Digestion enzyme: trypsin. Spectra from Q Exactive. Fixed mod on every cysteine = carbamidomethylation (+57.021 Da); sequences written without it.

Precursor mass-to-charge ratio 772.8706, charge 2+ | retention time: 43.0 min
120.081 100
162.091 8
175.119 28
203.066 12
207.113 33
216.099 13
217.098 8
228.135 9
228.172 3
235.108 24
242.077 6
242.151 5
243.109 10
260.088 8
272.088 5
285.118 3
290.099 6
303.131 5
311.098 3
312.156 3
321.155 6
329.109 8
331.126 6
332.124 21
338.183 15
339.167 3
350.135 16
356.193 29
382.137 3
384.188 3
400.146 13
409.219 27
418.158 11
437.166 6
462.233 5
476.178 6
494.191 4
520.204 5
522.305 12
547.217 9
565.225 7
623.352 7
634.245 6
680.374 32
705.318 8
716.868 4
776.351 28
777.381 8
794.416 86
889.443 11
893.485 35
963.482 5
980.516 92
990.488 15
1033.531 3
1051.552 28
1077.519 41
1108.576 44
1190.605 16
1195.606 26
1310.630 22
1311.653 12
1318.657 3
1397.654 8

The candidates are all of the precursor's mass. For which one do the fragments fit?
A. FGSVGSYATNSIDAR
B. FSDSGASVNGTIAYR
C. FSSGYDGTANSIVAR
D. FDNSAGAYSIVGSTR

Selected: B, FSDSGASVNGTIAYR. The counts of b and y ions that match are 2 for A, 19 for B, 4 for C and 2 for D.

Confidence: secure, 99%
Assigned peaks:
120.081  Imm-F
175.119  y1
203.066  int(SD)
207.113  a2
216.099  int(SGA)
217.098  b2-H2O
235.108  b2
242.077  int(DSG-H2O)
260.088  int(DSG)
272.088  int(SDS-H2O)
290.099  int(SDS)
303.131  int(SGAS)
321.155  y2-NH3
331.126  int(DSGA)
332.124  b3-H2O
338.183  y2
350.135  b3
409.219  y3
437.166  b4
476.178  b5-H2O
494.191  b5
522.305  y4
547.217  b6-H2O
565.225  b6
623.352  y5
634.245  b7-H2O
680.374  y6
777.381  y7-NH3
794.416  y7
893.485  y8
963.482  y9-NH3
980.516  y9
1051.552  y10
1108.576  y11
1195.606  y12
1310.630  y13
1397.654  y14
Another precursor seems to contribute: INQLSTIAQDDATR/2 at m/z 773.40, with b2 228.135, b3 356.193, y4 462.233, y6 705.318, y7 776.351, y8 889.443, y9 990.488, y10 1077.519, y11 1190.605, y12 1318.657